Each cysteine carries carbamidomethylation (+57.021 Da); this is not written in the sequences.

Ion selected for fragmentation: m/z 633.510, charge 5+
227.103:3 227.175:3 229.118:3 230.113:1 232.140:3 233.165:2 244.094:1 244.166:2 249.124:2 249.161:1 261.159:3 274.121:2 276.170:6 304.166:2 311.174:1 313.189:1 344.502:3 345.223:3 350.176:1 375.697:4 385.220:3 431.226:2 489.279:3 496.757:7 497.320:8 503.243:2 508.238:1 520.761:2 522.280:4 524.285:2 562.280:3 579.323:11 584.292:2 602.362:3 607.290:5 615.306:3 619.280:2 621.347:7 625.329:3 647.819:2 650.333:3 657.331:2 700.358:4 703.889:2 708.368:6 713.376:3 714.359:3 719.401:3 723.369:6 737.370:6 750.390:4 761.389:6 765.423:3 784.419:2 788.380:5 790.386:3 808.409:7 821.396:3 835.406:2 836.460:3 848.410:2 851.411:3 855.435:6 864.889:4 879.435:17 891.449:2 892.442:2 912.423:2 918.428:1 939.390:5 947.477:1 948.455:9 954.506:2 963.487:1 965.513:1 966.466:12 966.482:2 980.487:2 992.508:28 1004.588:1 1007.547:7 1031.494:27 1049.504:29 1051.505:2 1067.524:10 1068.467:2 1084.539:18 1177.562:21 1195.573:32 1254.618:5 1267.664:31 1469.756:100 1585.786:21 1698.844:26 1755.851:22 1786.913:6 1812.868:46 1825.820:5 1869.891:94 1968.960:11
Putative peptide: REVHVEESTQVGGGGGDPFRDVFESFLGR, 0.99
Molecular formula: C137H207N41O46
Theoretical neutral mass: 3162.5119 Da
Explained intensity: 61%
Cleavages seen: 21 of 28
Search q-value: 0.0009
Protein match: Filamin-C isoform X1 (flnca, A0AC58IZ27)
Protein positions: 2196-2224
Precursor neutral mass: 3162.514 Da
Order not shown by the fragments: R1-V3, P18-D21, S25-F26, G28-R29
Fragment annotation: 229.118 int. EV, 230.113 int. TQ, 232.140 y2+, 233.165 int. FL-CO, 261.159 int. FL, 311.174 b5++, 345.223 y3+, 375.697 b6++, 385.220 b3+, 522.280 b4+, 579.323 y5+, 621.347 b5+, 647.819 b11++, 708.368 y6+, 750.390 b6+, 790.386 b16++, 821.396 y14++, 848.410 y24+++, 855.435 y7+, 879.435 b7+, 948.455 b8-H2O+, 954.506 y8+, 966.466 b8+, 1049.504 b9-H2O+, 1067.524 b9+, 1177.562 b10-H2O+, 1195.573 b10+, 1469.756 y12+, 1698.844 y15+, 1755.851 y16+, 1812.868 y17+, 1869.891 y18+, 1968.960 y19+

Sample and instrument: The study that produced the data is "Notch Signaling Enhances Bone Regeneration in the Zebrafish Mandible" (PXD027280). The analysed material came from Danio rerio. The sample: material: regenerating mandible tissue. Enzyme: trypsin. Spectrometer: Q Exactive HF. The software merged each recognised isotope cluster into one peak at charge 1.